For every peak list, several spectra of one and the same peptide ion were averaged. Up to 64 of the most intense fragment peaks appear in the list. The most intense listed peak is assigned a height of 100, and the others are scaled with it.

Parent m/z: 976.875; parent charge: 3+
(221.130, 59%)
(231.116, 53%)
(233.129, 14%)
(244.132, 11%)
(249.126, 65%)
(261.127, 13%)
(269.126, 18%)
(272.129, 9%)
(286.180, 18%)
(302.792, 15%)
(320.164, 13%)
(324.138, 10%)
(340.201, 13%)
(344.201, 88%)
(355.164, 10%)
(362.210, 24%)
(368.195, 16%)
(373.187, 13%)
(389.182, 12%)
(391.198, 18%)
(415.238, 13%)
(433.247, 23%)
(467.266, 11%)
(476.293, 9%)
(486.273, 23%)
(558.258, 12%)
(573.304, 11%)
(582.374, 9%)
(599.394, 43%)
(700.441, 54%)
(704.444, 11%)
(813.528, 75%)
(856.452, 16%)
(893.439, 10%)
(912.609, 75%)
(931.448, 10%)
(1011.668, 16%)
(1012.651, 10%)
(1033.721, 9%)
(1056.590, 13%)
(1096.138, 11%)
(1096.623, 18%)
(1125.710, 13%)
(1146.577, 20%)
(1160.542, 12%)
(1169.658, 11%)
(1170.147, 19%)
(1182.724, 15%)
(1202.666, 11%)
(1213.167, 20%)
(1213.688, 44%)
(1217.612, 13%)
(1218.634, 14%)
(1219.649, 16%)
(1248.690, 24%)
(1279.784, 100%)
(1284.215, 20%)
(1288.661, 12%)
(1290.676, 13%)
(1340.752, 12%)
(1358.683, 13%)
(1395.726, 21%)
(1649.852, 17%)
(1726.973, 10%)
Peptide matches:
1) FTIAASFGNVHGVY[Carbamidomethyl]KPGNVVLTPTILR (very strong, 99%)
Bonds covered: 16 of 26
Protein: Fructose-bisphosphate aldolase class 2 (fbaA, P0AB71)
Protein's organism: Escherichia coli
Stretches of unproven order: F1-T2, G8-H11, G12-Y14, P23-R27
Explained peaks:
(221.130, 59%) <a2>
(231.116, 53%) <b2-H2O>
(233.129, 14%) <n/a>
(244.132, 11%) <n/a>
(249.126, 65%) <b2>
(261.127, 13%) <n/a>
(269.126, 18%) <int. PGN>
(272.129, 9%) <n/a>
(286.180, 18%) <int. TIA>
(302.792, 15%) <n/a>
(320.164, 13%) <int. VY[Carbamidomethyl]>
(324.138, 10%) <n/a>
(340.201, 13%) <n/a>
(344.201, 88%) <b3-H2O>
(355.164, 10%) <n/a>
(362.210, 24%) <b3>
(368.195, 16%) <int. PGNV>
(373.187, 13%) <n/a>
(389.182, 12%) <n/a>
(391.198, 18%) <n/a>
(415.238, 13%) <b4-H2O>
(433.247, 23%) <b4>
(467.266, 11%) <int. PGNVV>
(476.293, 9%) <n/a>
(486.273, 23%) <b5-H2O>
(558.258, 12%) <n/a>
(573.304, 11%) <b11 2+>
(582.374, 9%) <y5-NH3>
(599.394, 43%) <y5>
(700.441, 54%) <y6>
(704.444, 11%) <y13 2+>
(813.528, 75%) <y7>
(856.452, 16%) <n/a>
(893.439, 10%) <n/a>
(912.609, 75%) <y8>
(931.448, 10%) <n/a>
(1011.668, 16%) <y9>
(1012.651, 10%) <n/a>
(1033.721, 9%) <n/a>
(1056.590, 13%) <n/a>
(1096.138, 11%) <y20 2+>
(1096.623, 18%) <y20 2+ 13C>
(1125.710, 13%) <y10>
(1146.577, 20%) <n/a>
(1160.542, 12%) <n/a>
(1169.658, 11%) <y21 2+>
(1170.147, 19%) <y21 2+ 13C>
(1182.724, 15%) <y11>
(1202.666, 11%) <n/a>
(1213.167, 20%) <y22 2+>
(1213.688, 44%) <y22 2+ 13C>
(1217.612, 13%) <n/a>
(1218.634, 14%) <n/a>
(1219.649, 16%) <n/a>
(1248.690, 24%) <y23 2+>
(1279.784, 100%) <y12>
(1284.215, 20%) <y24 2+>
(1288.661, 12%) <n/a>
(1290.676, 13%) <n/a>
(1340.752, 12%) <y25 2+>
(1358.683, 13%) <n/a>
(1395.726, 21%) <n/a>
(1649.852, 17%) <b15>
(1726.973, 10%) <n/a>

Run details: The biological material was derived from Escherichia coli. Fragmentation mode: HCD.